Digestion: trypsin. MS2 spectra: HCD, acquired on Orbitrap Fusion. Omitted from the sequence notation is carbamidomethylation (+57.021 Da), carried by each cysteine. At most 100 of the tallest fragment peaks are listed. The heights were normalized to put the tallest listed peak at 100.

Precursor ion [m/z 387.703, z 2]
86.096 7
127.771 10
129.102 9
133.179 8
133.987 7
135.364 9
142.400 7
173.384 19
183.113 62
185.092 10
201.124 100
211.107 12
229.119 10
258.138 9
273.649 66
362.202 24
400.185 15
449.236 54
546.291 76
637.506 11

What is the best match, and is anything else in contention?
EVPSSQK
Match confidence: very likely

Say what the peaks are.
y3 = 362.202 | y4 = 449.236 | y5 = 546.291 | y5^2 = 273.649 | b2 = 229.119 | y1-H2O = 129.102 | b2-H2O = 211.107 | a2 = 201.124 | int PS = 185.092 | int PSSQ = 400.185

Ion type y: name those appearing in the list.
y3, y4 and y5.